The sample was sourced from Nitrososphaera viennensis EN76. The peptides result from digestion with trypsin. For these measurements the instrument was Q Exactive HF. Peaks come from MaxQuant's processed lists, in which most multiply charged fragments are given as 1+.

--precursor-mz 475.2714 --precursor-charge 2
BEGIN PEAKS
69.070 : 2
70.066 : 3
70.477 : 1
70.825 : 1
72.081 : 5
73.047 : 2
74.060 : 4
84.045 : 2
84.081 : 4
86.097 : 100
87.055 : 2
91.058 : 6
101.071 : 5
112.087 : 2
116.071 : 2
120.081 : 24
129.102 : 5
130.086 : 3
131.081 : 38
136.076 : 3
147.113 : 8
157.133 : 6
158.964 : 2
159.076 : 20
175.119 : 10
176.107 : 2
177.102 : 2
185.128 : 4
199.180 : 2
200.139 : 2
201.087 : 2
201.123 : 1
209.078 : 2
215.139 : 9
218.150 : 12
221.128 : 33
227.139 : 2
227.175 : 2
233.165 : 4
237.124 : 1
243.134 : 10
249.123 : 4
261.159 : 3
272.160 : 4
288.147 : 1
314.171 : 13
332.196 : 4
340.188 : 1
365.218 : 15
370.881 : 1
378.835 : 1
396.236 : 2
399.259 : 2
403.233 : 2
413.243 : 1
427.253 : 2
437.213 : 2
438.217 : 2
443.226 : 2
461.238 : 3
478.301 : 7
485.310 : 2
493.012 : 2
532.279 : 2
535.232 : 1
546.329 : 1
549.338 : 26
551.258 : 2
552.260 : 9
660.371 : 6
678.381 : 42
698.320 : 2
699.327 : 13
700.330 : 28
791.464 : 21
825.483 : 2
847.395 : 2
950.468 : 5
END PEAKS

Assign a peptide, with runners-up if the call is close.
SAIEALFAK
Probability correct: 99%

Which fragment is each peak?
84.045  immonium E-H2O
84.081  immonium K-NH3
86.097  immonium L/I
120.081  immonium F
129.102  y1-H2O
130.086  y1-NH3
131.081  a2
147.113  y1
157.133  int AI-CO
159.076  b2
185.128  int AI
200.139  y2-H2O
201.087  int EA
201.123  y2-NH3
215.139  int IE-CO
218.150  y2
233.165  int LF-CO
243.134  int IE
261.159  int LF
272.160  b3
314.171  int AIE
332.196  int ALF
365.218  y3
396.236  y7²⁺
403.233  int ALFA
427.253  int IEAL
461.238  int EALF
478.301  y4
549.338  y5
660.371  y6-H2O
678.381  y6
791.464  y7

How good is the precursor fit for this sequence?
From the calculated m/z, 475.2713, an error of +0.2 ppm follows.